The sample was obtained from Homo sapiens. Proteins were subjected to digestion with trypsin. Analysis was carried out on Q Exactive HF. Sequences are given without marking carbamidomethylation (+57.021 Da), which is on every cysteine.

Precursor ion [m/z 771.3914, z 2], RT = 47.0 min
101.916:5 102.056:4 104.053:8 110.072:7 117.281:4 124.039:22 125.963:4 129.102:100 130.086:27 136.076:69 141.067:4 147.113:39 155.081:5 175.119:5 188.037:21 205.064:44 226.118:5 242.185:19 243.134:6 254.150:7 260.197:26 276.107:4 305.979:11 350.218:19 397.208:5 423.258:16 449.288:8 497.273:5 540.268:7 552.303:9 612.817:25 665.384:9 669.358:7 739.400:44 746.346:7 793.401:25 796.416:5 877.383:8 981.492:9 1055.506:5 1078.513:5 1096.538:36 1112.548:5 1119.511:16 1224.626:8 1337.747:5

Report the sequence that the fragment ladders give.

Given a precursor m/z of 771.3914 and a charge of 2+, the neutral mass equals 1540.768 Da.

For the y series, read from the C-terminus and start from water plus a proton (19.018):
y1 147.113: +128.095 = K
y2 260.197: +113.084 = L/I
y3 423.258: +163.061 = Y
y4 552.303: +129.045 = E
y5 665.384: +113.081 = L/I
y6 796.416: +131.032 = M
y8 981.492: +185.076 = a mass that would fit A + N, or G + Q
y9 1096.538: +115.046 = D
y10 1224.626: +128.088 = K
The gap from the last y ion to the whole peptide (MH+) is 317.15, which corresponds to a gap, not read here

Reading the b ions from the N-terminus, with a proton (1.007) as the start:
b2 205.064: +204.057 = a mass that would fit G + M(+15.99)
b? 746.346: +541.282 = a gap, not read here
b? 877.383: +131.037 = M
b? 1119.511: +242.128 = a mass that would fit E + L/I, or K + N
MH+ less water exceeds the last b ion by 404.25, corresponding to a gap, not read here

b 205.064 plus y 1224.626 differs from the neutral mass plus two protons by 113.09 = L/I

These steps get as far as [204.057 Da]LKD[185.076 Da]MLEYLK, leaving the gaps open. Leu and Ile weigh the same, so both are written L.

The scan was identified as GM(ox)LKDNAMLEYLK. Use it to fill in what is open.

GM(ox) accounts for the 204.057 gap (calc. 204.057).
NA accounts for the 185.076 gap (calc. 185.080).
Its calculated mass is 1540.763 Da, and the precursor gives 1540.768.

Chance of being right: 0.99
Labelled peaks: {"y1": 147.11, "y2": 260.20, "y3": 423.26, "y4": 552.30, "y5": 665.38, "y6": 796.42, "y8": 981.49, "y9": 1096.54, "y10": 1224.63, "y10^2": 612.82, "y11^2": 669.36, "b2": 205.06, "b7": 746.35, "b8": 877.38, "b10": 1119.51, "y1-18": 129.10, "y1-17": 130.09, "y2-18": 242.19, "y9-18": 1078.51, "b2-64": 141.07, "b3-64": 254.15, "b5-64": 497.27, "internal-LE": 243.13, "E immonium": 102.06, "M immonium": 104.05, "Y immonium": 136.08}